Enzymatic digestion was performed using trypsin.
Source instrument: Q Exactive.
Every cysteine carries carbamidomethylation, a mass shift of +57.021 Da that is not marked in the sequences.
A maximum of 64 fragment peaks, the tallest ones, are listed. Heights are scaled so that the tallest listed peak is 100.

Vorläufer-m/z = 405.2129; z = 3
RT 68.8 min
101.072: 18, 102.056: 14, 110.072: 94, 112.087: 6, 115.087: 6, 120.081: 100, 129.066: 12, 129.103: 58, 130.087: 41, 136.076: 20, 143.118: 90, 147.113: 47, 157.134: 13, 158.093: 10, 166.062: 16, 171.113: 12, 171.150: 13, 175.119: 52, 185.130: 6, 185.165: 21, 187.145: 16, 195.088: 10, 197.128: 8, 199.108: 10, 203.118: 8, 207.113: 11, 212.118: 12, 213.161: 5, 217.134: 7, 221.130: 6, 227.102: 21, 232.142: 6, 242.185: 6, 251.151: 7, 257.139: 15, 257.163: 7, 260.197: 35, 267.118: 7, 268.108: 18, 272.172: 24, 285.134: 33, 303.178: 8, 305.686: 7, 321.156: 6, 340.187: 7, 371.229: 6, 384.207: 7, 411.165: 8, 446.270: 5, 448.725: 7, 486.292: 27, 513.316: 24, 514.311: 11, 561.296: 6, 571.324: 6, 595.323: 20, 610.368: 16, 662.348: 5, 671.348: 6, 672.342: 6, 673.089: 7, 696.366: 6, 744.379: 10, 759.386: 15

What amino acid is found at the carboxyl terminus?
K, lysine.

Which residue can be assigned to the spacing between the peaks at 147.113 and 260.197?
Observed 113.084, residue mass 113.084, matched to leucine or isoleucine (L/I).

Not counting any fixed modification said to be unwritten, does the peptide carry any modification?
Nope.

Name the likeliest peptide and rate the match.
AVFHGSEPELK (confidence 0.99)

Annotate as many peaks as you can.
mz,ion
102.056,imm E
110.072,imm H
120.081,imm F
129.103,y1-H2O
130.087,y1-NH3
143.118,a2
147.113,y1
171.113,b2
195.088,internal-HG
199.108,internal-EP-CO
227.102,internal-EP
242.185,y2-H2O
257.139,internal-FH-CO
260.197,y2
285.134,internal-FH
340.187,internal-PEL
371.229,y3-H2O
411.165,internal-HGSE
448.725,y8^2
486.292,y4
759.386,y7

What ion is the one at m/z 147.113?
At m/z 147.113 the ion is y1, which denotes the last residue (K), charge 1+.

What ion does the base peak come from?
You are looking at imm F at m/z 120.081, which corresponds to the immonium ion of phenylalanine.

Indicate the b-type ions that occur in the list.
b2.

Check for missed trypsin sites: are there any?
None present.